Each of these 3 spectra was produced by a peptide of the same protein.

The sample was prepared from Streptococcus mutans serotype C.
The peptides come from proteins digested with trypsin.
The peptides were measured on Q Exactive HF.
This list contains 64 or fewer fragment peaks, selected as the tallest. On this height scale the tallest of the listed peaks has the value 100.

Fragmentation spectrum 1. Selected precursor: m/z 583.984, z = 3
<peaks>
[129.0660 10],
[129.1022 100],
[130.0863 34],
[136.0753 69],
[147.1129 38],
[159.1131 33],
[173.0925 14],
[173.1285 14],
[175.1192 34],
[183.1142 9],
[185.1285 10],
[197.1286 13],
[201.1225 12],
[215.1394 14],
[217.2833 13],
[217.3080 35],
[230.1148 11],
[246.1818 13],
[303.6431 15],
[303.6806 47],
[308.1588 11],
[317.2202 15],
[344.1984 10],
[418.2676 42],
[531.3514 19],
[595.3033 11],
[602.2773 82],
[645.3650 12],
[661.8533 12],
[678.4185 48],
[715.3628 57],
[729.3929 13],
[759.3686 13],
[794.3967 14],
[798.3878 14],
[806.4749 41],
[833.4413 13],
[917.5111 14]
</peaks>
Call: KQETDITQQFITAVK 99%
Fragment ions:
<peaks>
[129.0660 10] unassigned,
[129.1022 100] y1-H2O,
[130.0863 34] y1-NH3,
[136.0753 69] unassigned,
[147.1129 38] y1,
[159.1131 33] y3++,
[173.0925 14] internal TA,
[173.1285 14] unassigned,
[175.1192 34] unassigned,
[183.1142 9] unassigned,
[185.1285 10] unassigned,
[197.1286 13] internal IT-H2O,
[201.1225 12] y4-NH3++,
[215.1394 14] internal IT,
[217.2833 13] unassigned,
[217.3080 35] unassigned,
[230.1148 11] internal TQ,
[246.1818 13] y2,
[303.6431 15] unassigned,
[303.6806 47] unassigned,
[308.1588 11] unassigned,
[317.2202 15] y3,
[344.1984 10] unassigned,
[418.2676 42] y4,
[531.3514 19] y5,
[595.3033 11] unassigned,
[602.2773 82] b5,
[645.3650 12] unassigned,
[661.8533 12] unassigned,
[678.4185 48] y6,
[715.3628 57] b6,
[729.3929 13] unassigned,
[759.3686 13] unassigned,
[794.3967 14] unassigned,
[798.3878 14] unassigned,
[806.4749 41] y7,
[833.4413 13] unassigned,
[917.5111 14] y8-NH3
</peaks>

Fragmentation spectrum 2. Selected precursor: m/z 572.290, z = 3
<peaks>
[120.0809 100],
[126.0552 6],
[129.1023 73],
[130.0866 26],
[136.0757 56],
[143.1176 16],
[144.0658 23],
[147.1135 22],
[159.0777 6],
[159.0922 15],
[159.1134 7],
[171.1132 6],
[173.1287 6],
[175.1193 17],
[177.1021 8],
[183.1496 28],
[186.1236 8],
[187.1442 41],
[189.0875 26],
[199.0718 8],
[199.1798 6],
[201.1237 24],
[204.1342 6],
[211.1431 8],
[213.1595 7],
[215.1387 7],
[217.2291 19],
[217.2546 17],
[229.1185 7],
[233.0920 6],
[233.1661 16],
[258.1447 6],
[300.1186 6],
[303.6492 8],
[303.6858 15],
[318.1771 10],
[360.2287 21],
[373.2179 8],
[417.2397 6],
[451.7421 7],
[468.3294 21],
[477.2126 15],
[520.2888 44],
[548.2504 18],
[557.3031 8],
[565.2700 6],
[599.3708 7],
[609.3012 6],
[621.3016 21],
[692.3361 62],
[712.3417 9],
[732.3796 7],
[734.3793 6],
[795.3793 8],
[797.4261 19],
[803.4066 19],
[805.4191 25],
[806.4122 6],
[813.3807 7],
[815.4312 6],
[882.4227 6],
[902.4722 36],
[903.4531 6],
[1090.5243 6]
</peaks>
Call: QHDLAFTPLGDFPTR 99%
Fragment ions:
<peaks>
[120.0809 100] immonium F,
[126.0552 6] unassigned,
[129.1023 73] unassigned,
[130.0866 26] unassigned,
[136.0757 56] unassigned,
[143.1176 16] unassigned,
[144.0658 23] unassigned,
[147.1135 22] unassigned,
[159.0777 6] unassigned,
[159.0922 15] unassigned,
[159.1134 7] unassigned,
[171.1132 6] unassigned,
[173.1287 6] unassigned,
[175.1193 17] y1,
[177.1021 8] unassigned,
[183.1496 28] unassigned,
[186.1236 8] unassigned,
[187.1442 41] unassigned,
[189.0875 26] unassigned,
[199.0718 8] unassigned,
[199.1798 6] unassigned,
[201.1237 24] unassigned,
[204.1342 6] unassigned,
[211.1431 8] unassigned,
[213.1595 7] unassigned,
[215.1387 7] unassigned,
[217.2291 19] unassigned,
[217.2546 17] unassigned,
[229.1185 7] unassigned,
[233.0920 6] unassigned,
[233.1661 16] unassigned,
[258.1447 6] unassigned,
[300.1186 6] unassigned,
[303.6492 8] unassigned,
[303.6858 15] unassigned,
[318.1771 10] unassigned,
[360.2287 21] unassigned,
[373.2179 8] y3,
[417.2397 6] unassigned,
[451.7421 7] y8++,
[468.3294 21] unassigned,
[477.2126 15] b4-NH3,
[520.2888 44] y4,
[548.2504 18] b5-NH3,
[557.3031 8] unassigned,
[565.2700 6] b5,
[599.3708 7] unassigned,
[609.3012 6] unassigned,
[621.3016 21] unassigned,
[692.3361 62] y6,
[712.3417 9] b6,
[732.3796 7] unassigned,
[734.3793 6] unassigned,
[795.3793 8] b7-H2O,
[797.4261 19] unassigned,
[803.4066 19] unassigned,
[805.4191 25] y7,
[806.4122 6] unassigned,
[813.3807 7] b7,
[815.4312 6] unassigned,
[882.4227 6] unassigned,
[902.4722 36] y8,
[903.4531 6] unassigned,
[1090.5243 6] unassigned
</peaks>

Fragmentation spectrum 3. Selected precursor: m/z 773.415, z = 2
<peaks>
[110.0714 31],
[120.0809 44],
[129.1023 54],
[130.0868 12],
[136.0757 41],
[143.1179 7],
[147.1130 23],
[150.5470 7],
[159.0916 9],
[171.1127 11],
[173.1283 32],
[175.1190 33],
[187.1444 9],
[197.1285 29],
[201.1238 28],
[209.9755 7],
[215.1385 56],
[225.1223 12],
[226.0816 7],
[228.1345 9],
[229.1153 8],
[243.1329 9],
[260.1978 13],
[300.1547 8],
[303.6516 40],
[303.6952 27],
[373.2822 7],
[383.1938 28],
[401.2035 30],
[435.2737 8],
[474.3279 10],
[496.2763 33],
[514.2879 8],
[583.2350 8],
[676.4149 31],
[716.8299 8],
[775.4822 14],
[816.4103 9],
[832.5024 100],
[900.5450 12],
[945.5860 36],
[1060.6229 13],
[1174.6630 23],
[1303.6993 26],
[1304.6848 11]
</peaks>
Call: ELENDLGVQLFIR 99%
Fragment ions:
<peaks>
[110.0714 31] unassigned,
[120.0809 44] immonium F,
[129.1023 54] unassigned,
[130.0868 12] unassigned,
[136.0757 41] unassigned,
[143.1179 7] internal LG-CO,
[147.1130 23] unassigned,
[150.5470 7] unassigned,
[159.0916 9] unassigned,
[171.1127 11] internal LG,
[173.1283 32] unassigned,
[175.1190 33] y1,
[187.1444 9] unassigned,
[197.1285 29] unassigned,
[201.1238 28] unassigned,
[209.9755 7] unassigned,
[215.1385 56] a2,
[225.1223 12] b2-H2O,
[226.0816 7] unassigned,
[228.1345 9] internal VQ,
[229.1153 8] unassigned,
[243.1329 9] b2,
[260.1978 13] unassigned,
[300.1547 8] unassigned,
[303.6516 40] unassigned,
[303.6952 27] unassigned,
[373.2822 7] unassigned,
[383.1938 28] unassigned,
[401.2035 30] unassigned,
[435.2737 8] y3,
[474.3279 10] unassigned,
[496.2763 33] unassigned,
[514.2879 8] unassigned,
[583.2350 8] b5-H2O,
[676.4149 31] y5,
[716.8299 8] unassigned,
[775.4822 14] y6,
[816.4103 9] unassigned,
[832.5024 100] y7,
[900.5450 12] unassigned,
[945.5860 36] y8,
[1060.6229 13] y9,
[1174.6630 23] y10,
[1303.6993 26] y11,
[1304.6848 11] unassigned
</peaks>

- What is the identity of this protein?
  LysR family transcriptional regulator (IGS65_003545, A0AAX1K4E1).

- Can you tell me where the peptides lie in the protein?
  ELENDLGVQLFIR (38-50), QHDLAFTPLGDFPTR (158-172), KQETDITQQFITAVK (277-291).

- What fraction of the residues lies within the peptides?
  43 of 303 residues (14%).